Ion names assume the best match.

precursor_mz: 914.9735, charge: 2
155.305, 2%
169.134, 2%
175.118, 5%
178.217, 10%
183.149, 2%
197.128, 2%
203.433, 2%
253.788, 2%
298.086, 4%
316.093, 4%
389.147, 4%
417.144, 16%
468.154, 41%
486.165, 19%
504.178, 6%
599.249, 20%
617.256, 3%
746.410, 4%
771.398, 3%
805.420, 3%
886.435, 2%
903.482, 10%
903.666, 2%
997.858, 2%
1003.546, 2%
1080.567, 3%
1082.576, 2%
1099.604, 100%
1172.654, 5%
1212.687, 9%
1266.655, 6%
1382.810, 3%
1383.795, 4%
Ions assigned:
  175.12 y1 +R
  903.48 y7
  1099.60 y9 +PV
  1212.69 y10 +I
  316.09 b3 +C(pyrocam)TA
  417.14 b4 +T
  504.18 b5 +S
  617.26 b6 +L
  1082.58 y9-NH3
  298.09 b3-H2O
  486.17 b5-H2O
  599.25 b6-H2O
  389.15 a4
  169.13 internal-PV-CO
  197.13 internal-PV
Peptide call: C(pyrocam)TATSLIPVGPIQWFR
Match probability: 40%
Alternative assignments: none found
Precursor neutral mass: 1827.932 Da

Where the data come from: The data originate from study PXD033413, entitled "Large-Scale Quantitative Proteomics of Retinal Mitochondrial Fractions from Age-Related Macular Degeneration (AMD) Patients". The biological material was derived from Homo sapiens. Proteolysis was carried out with trypsin. Instrument: Orbitrap Fusion Lumos.